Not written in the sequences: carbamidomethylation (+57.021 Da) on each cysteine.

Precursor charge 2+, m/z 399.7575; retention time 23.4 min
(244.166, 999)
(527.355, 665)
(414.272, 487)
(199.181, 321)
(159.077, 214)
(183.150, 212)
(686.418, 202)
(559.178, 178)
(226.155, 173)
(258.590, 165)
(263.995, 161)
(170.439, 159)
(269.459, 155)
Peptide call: ASIIGLPK
Probability correct: 0.99
Mods: none | Calculated monoisotopic mass: 797.5011 Da | Precursor mass error: -0.8 ppm | Matched intensity: 62% | Backbone bonds with an ion: 4 of 7 | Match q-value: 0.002 | Measured neutral mass: 797.500 Da | Order not shown by the fragments: A1-S2, G5-L6, P7-K8
Fragment ions: 159.077 is b2; 226.155 is y2-H2O; 244.166 is y2; 414.272 is y4; 527.355 is y5

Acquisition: Sample origin: Nicotiana benthamiana. Sample conditions: material: leaf; treatment: biotin labelling; extract: streptavidin enrichment of biotinylated proteins. Peptides were produced with trypsin as the protease. Fragmentation: HCD; instrument: Q Exactive.